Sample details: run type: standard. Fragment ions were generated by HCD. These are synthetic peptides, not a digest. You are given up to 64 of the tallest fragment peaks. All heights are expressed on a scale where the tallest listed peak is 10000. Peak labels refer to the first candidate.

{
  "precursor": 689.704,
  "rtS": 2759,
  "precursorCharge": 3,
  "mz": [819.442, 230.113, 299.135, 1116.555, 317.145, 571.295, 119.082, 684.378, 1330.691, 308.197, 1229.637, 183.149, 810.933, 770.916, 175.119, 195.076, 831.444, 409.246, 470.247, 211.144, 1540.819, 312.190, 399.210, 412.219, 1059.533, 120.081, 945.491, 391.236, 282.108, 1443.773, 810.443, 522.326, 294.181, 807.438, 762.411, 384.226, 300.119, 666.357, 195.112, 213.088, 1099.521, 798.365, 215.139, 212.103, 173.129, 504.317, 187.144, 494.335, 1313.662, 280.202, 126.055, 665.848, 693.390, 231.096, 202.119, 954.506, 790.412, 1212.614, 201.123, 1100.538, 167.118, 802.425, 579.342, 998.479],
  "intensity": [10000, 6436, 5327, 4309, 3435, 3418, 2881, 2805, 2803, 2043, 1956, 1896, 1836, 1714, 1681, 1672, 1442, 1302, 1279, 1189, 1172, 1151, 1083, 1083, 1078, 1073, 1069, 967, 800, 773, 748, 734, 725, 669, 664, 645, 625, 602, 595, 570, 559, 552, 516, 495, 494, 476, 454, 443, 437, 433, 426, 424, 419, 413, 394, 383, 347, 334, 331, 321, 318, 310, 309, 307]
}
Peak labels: y1 at 175.119, y3 at 399.210, y4 at 470.247, y5 at 571.295, y6 at 684.378, y7 at 831.444, y8 at 945.491, y9 at 1059.533, y10 at 1116.555, y11 at 1229.637, y12 at 1330.691, y12(2+) at 665.848, y13 at 1443.773, y14 at 1540.819, y14(2+) at 770.916, y15(2+) at 819.442, b2 at 230.113, b3 at 317.145, y10-17 at 1099.521, y11-17 at 1212.614, y12-17 at 1313.662, y15-18(2+) at 810.443, y15-17(2+) at 810.933, b2-18 at 212.103, b2-17 at 213.088, b3-18 at 299.135, b3-17 at 300.119, b4-18 at 412.219, a2 at 202.119, internal PP-28 at 167.118, internal SL-28 at 173.129, internal LP-28 at 183.149, internal IT-28 at 187.144, internal PP at 195.112, internal SL at 201.123, internal LP at 211.144, internal IT at 215.139, internal PIT-18 at 294.181, internal LPP at 308.197, internal PIT at 312.190, internal PPIT at 409.246, internal PPITL at 522.326, imm F at 120.081
Plausible peptides:
1. TQSLPPITLGNNFLTASHR 0.99
Modifications: none
Molecular formula: C91H147N27O28
Calculated mass: 2066.0909 Da
Matched intensity: 84%
Bond coverage: 16 of 18
Order taken from the database: T1-Q2, S17-H18